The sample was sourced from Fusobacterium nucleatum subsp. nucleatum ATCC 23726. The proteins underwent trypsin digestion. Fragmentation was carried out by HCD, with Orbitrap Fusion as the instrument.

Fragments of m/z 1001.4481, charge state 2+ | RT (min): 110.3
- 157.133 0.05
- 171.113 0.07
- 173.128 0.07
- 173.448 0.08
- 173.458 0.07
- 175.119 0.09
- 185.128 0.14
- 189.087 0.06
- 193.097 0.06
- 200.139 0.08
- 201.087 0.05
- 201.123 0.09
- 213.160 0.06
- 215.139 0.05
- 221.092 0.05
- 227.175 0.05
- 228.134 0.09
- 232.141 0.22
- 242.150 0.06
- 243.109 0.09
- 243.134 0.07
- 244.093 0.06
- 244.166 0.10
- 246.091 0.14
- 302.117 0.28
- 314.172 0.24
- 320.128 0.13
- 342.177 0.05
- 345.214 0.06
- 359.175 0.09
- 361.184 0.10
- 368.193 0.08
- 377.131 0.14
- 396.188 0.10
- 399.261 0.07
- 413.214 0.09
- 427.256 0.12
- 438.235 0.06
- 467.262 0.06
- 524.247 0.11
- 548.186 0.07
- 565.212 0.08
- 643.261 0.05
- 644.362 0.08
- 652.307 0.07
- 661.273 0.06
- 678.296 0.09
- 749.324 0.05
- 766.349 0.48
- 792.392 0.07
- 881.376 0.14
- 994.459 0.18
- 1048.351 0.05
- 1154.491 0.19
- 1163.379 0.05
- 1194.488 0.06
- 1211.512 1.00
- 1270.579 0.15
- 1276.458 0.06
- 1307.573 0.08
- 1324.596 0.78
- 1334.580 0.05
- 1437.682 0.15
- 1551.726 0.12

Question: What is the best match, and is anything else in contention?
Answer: STMMNILGC[+57.0215]LDNQYEGR (0.99)

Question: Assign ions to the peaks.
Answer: 1211.512 (y10) | 1324.596 (y11) | 766.349 (y6) | 302.117 (b3-H2O) | 232.141 (y2) | 1154.491 (y9) | 994.459 (y8) | 1437.682 (y12) | 377.131 (int. MMN) | 246.091 (int. MN) | 881.376 (y7) | 320.128 (b3) | 1551.726 (y13) | 524.247 (y4) | 361.184 (y3) | 228.134 (int. NI) | 243.109 (int. NQ) | 175.119 (y1) | 678.296 (b6) | 359.175 (int. MNI) | 565.212 (b5) | 200.139 (int. NI-CO) | 1307.573 (y11-NH3) | 171.113 (int. LG) | 548.186 (b5-NH3) | 652.307 (y5) | 1194.488 (y10-NH3) | 661.273 (b6-NH3) | 189.087 (b2) | 227.175 (int. IL) | 749.324 (y6-NH3)

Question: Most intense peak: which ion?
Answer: At m/z 1211.512: y10, corresponding to the last 10 residues (GCLDNQYEGR), charge 1+.